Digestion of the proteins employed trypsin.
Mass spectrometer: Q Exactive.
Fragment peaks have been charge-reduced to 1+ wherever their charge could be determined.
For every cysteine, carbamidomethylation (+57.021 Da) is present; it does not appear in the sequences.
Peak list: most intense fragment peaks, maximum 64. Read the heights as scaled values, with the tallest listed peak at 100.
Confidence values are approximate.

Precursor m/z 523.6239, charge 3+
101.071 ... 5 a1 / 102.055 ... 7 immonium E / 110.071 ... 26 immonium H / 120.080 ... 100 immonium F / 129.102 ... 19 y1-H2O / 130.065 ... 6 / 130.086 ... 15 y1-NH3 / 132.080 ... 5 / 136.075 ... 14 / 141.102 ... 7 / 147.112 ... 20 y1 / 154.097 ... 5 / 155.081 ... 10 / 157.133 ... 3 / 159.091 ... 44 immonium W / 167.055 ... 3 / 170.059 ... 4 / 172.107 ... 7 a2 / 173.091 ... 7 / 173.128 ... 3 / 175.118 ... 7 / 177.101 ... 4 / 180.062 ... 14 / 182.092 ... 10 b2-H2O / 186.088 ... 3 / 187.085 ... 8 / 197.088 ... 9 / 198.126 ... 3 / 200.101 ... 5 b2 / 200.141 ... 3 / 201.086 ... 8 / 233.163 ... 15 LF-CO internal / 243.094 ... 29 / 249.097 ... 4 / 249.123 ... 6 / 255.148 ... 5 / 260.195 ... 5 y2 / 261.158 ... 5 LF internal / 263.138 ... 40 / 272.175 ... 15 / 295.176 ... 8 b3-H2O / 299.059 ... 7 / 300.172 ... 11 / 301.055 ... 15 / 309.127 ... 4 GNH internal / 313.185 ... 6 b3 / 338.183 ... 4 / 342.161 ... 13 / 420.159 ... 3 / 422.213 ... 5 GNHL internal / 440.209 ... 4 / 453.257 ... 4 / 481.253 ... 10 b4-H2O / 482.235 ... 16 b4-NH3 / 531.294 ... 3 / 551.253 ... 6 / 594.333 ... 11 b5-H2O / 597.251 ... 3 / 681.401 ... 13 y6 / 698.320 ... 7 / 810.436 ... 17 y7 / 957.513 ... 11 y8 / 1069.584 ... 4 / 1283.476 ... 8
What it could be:
#1 QALWLFEGNHLLK	very high
Chemical formula: C75H113N19O18 | Theoretical neutral mass: 1567.8511 Da | Mass error: -0.8 ppm | Intensity explained: 55% | Stretches of unproven order: Q1-A2, W4-L5, G8-L11